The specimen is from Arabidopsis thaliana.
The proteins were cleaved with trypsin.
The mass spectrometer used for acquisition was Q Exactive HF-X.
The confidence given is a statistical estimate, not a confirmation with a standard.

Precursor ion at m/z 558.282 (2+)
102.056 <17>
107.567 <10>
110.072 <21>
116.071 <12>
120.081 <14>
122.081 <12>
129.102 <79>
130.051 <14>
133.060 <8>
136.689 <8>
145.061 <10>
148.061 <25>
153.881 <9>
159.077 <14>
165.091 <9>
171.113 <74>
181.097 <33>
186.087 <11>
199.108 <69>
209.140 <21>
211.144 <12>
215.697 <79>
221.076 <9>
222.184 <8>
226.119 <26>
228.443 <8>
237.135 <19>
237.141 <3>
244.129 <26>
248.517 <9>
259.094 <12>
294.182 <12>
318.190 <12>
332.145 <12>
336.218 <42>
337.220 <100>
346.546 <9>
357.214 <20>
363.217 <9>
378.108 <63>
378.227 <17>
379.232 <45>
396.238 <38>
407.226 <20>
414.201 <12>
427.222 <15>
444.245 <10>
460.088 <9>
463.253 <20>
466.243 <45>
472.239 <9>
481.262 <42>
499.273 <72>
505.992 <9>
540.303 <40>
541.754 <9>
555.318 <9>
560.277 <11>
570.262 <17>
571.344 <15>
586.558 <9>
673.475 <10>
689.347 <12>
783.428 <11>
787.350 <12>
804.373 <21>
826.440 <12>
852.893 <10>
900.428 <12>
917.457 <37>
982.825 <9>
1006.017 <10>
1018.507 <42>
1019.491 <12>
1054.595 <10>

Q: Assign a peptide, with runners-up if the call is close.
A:
1. PTIDKLDGQE: confident, 99%

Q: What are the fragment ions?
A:
m/z 171.113: a2
m/z 199.108: b2
m/z 1018.507: y9
m/z 917.457: y8
m/z 181.097: b2-H2O
m/z 148.061: y1
m/z 804.373: y7
m/z 357.214: IDK internal
m/z 102.056: immonium E
m/z 427.222: b4
m/z 130.051: y1-H2O
m/z 294.182: b3-H2O
m/z 787.350: y7-NH3
m/z 900.428: y8-NH3
m/z 689.347: y6
m/z 414.201: LDGQ internal
m/z 259.094: y2-NH3
m/z 783.428: b7
m/z 472.239: DKLD internal
m/z 555.318: b5